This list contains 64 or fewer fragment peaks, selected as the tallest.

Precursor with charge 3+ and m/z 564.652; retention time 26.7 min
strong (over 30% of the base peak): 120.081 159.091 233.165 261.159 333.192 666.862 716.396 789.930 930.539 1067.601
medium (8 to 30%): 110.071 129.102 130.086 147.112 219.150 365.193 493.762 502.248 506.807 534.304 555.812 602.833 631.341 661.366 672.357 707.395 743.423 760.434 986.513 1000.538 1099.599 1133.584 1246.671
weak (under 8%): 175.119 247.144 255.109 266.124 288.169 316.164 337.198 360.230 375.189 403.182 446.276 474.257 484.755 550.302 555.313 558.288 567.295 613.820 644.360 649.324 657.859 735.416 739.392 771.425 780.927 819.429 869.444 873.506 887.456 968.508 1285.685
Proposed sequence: IFVAGHHGLVGSAIWK
Reliability: 0.99
Modified residues: none | Formula: C81H122N22O18 | Matched intensity: 75% | Cleavages seen: 13 of 15 | Source protein: GDP-L-fucose synthase (fcl, B2URI8) | Position in protein: 7-22 | Protein's organism: Akkermansia muciniphila | Measured neutral mass: 1690.934 Da | Residues the ladder does not order: G11-A13
Peak labels:
147.11: y1
333.19: y2
446.28: y3
661.37: y6
760.43: y7
930.54: y9
1067.60: y10
534.30: y10^2
602.83: y11^2
631.34: y12^2
666.86: y13^2
716.40: y14^2
789.93: y15^2
261.16: b2
360.23: b3
819.43: b8
1246.67: b13
129.10: y1-18
130.09: y1-17
316.16: y2-17
657.86: y13-18^2
707.40: y14-18^2
780.93: y15-18^2
233.17: a2
219.15: int(FV-28)
247.14: int(FV)
266.12: int(AGH)
365.19: int(VAGH)
403.18: int(AGHH)
110.07: immonium H
120.08: immonium F
159.09: immonium W

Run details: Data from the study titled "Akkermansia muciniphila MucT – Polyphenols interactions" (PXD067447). Sample species: Akkermansia muciniphila ATCC BAA-835. Conditions of this sample: strain: MucT (ATCC BAA-835); material: cells; medium: basal medium; treatment: vehicle control; time: 12 h. The sample was digested using trypsin. Mass spectrometer: Orbitrap Exploris 480. Fragmentation method: HCD.